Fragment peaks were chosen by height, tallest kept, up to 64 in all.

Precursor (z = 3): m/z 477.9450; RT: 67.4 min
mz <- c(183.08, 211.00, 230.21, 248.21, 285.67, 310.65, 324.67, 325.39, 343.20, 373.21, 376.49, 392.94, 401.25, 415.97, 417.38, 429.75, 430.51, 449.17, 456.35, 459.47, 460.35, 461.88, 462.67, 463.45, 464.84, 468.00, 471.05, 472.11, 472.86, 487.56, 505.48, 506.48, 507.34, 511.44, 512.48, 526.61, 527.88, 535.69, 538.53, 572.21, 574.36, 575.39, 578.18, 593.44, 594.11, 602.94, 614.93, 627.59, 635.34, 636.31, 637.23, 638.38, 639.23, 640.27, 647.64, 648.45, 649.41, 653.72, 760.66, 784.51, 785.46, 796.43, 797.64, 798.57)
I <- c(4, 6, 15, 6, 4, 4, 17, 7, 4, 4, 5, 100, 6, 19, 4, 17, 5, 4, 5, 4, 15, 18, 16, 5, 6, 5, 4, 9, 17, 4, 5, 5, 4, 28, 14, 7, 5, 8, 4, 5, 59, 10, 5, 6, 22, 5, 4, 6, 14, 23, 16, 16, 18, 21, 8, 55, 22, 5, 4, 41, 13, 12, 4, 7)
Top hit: [TMT6plex]-IPAHPINPTSR (98%)
Monoisotopic mass: 1430.8197 Da; Explained intensity: 47%; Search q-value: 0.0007; Precursor neutral mass: 1430.813 Da; Stretches of unproven order: I1-A3, P5-I6, P8-R11
Assigned peaks: 324.67: b4^2, 392.94: y7^2, 429.75: b6^2, 460.35: y4, 472.11: p-18^3, 511.44: b3, 574.36: y5, 575.39: y5 13C, 648.45: b4, 649.41: b4 13C, 784.51: y7, 785.46: y7 13C

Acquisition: Sampled organism(s): Sparus aurata. Digested with trypsin. The fragmentation method was CID. Fragments were measured at unit resolution, so match them within 0.5 m/z.